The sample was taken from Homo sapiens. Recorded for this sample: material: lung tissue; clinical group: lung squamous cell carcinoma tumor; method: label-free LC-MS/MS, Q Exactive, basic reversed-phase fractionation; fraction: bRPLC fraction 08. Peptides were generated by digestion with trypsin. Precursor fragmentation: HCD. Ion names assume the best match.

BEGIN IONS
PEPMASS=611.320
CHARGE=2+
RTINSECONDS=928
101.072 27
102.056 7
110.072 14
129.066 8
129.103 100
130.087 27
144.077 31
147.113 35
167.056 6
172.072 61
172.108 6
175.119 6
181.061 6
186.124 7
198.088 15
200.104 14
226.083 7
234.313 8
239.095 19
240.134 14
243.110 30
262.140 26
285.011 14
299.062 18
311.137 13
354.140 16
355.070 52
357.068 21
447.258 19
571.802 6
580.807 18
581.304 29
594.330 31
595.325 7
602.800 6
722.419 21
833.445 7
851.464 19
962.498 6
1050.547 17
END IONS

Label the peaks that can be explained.
Q immonium	101.07
E immonium	102.06
y1-H2O	129.10
y1-NH3	130.09
a1	144.08
y1	147.11
b1	172.07
internal AQ-CO	172.11
internal GK	186.12
internal AQ	200.10
b2-NH3	226.08
b2	243.11
y2	262.14
b3-NH3	354.14
y4	447.26
y5	594.33
precursor-NH3²⁺	602.80
y6	722.42
y7-H2O	833.45
y7	851.46
y8-NH3	962.50
y9	1050.55

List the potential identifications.
(carb)-QAQEKFGKDK
Match probability: 90%
Other candidates: none

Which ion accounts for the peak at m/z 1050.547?
The annotation at m/z 1050.547 is y9, which stands for the last 9 residues (AQEKFGKDK), charge 1+.

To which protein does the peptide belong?
Lactotransferrin (LTF, P02788), residues 292 to 301.

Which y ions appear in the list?
y1, y2, y4, y5, y6, y7 and y9.

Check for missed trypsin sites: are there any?
The sequence shows 2: after K5 and K8.